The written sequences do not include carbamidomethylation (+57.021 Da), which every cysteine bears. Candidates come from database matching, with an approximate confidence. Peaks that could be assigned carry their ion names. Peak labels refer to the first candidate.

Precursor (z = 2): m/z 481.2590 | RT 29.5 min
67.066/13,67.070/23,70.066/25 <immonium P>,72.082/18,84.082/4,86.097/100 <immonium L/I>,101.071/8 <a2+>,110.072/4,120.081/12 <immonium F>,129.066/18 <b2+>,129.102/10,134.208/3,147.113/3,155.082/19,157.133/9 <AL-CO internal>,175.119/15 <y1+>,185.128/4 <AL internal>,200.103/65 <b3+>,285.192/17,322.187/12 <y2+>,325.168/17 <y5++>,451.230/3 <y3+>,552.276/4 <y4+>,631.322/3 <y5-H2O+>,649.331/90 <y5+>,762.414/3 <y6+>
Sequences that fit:
#1 AGALPTEFR (high)
Mods: none
Precursor mass error: +0.6 ppm
Matched intensity: 77%
Cleavages seen: 7 of 8
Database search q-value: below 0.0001
Source protein: DUF2272 domain-containing protein (CCNA_02831, A0A0H3CA37)
Residues: 63-71
Measured neutral mass: 960.503 Da
Order not fixed by the main ion series: A1-G2

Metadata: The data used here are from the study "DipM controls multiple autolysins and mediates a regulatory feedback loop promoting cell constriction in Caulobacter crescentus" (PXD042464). The sample originates from Caulobacter vibrioides. Sample conditions: strain: NA1000 derivative; material: cells; extract: anti-FLAG co-immunoprecipitation after formaldehyde crosslinking. Proteins were digested with trypsin. Recorded with HCD fragmentation (instrument: Q Exactive Plus).